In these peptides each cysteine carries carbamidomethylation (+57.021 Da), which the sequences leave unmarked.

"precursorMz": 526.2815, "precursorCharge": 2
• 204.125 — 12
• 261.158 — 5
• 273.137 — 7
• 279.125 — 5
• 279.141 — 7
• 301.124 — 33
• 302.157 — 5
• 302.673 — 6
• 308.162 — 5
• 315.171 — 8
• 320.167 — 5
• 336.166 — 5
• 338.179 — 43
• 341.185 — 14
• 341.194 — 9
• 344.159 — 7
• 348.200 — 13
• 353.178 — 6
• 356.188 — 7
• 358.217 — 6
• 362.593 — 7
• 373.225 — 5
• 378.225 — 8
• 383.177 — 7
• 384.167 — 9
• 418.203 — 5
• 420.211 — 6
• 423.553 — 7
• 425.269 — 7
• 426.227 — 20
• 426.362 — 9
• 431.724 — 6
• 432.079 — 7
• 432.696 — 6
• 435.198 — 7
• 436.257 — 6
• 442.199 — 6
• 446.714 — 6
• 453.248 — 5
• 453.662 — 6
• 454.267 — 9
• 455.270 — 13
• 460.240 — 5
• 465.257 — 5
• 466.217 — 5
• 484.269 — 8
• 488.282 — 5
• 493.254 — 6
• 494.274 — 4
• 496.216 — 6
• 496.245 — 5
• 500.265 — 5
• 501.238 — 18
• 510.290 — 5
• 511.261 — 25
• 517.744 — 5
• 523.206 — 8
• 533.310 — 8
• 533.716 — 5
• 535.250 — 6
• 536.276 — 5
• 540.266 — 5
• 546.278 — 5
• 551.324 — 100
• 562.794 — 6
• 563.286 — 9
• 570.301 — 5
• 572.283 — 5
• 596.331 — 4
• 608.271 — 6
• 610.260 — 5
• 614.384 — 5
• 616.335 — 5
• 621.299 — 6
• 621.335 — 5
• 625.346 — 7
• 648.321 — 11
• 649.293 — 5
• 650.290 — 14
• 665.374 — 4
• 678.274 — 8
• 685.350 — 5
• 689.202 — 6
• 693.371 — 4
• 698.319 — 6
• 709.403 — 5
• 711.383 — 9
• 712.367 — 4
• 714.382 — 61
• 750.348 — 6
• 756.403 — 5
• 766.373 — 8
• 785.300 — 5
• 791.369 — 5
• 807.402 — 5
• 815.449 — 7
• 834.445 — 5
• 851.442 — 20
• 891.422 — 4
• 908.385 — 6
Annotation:
- 341.194: y3 +HGK
- 454.267: y4 +L
- 551.324: y5 +P
- 714.382: y6 +Y
- 851.442: y7 +H
- 426.227: y7(2+)
- 338.179: b3 +SLH
- 501.238: b4 +Y
- 711.383: b6 +PL
- 356.188: b6(2+)
- 320.167: b3-H2O
- 693.371: b6-H2O
- 348.200: PLH internal
- 511.261: LHYP internal
Peptide: SLHYPLHGK (85%) / another sequence or form (15%)
Modifications: none; Calculated mass: 1050.5611 Da; Precursor error: -12.0 ppm; Matched intensity: 38%; Bond coverage: 5 of 8; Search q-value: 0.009; Measured neutral mass: 1050.548 Da; Order taken from the database: S1-L2, H7-K9

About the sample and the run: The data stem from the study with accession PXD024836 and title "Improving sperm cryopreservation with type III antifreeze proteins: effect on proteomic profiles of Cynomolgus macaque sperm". Sample details: organism: Macaca fascicularis; material: sperm. Proteins were digested with trypsin. Tandem mass spectra were obtained on timsTOF Pro.